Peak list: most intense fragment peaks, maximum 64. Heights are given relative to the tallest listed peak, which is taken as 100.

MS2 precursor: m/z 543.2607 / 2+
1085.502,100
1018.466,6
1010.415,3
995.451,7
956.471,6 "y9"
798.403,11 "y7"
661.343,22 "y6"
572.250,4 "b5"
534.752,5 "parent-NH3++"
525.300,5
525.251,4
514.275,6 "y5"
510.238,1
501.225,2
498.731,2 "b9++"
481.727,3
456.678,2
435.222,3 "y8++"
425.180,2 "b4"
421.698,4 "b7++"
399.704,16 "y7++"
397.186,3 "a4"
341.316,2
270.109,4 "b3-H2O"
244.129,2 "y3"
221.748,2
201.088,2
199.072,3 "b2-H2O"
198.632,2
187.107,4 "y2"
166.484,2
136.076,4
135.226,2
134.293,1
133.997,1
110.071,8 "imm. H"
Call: (+42.01)-SSAHFNRGPA (prob. 99%)
Elemental formula: C46H68N16O15
Precursor error: +1.7 ppm
Share of listed intensity explained: 41%
Bond coverage: 8 of 9
Species: Homo sapiens
Neutral mass: 1084.507 Da
Residues the ladder does not order: N6-R7

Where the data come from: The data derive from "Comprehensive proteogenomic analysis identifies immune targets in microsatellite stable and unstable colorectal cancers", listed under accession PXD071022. The sample is from Homo sapiens. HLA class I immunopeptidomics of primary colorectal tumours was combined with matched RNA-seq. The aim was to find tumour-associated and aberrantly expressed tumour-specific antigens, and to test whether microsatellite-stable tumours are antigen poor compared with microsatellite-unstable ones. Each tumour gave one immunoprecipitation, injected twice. The sample: material: primary tumor tissue (large intestine); clinical group: mucinous adenocarcinoma; extract: HLA class I peptides (W6/32 immunoprecipitation). Enzyme: none (no digestion step). Data acquired on Orbitrap Ascend.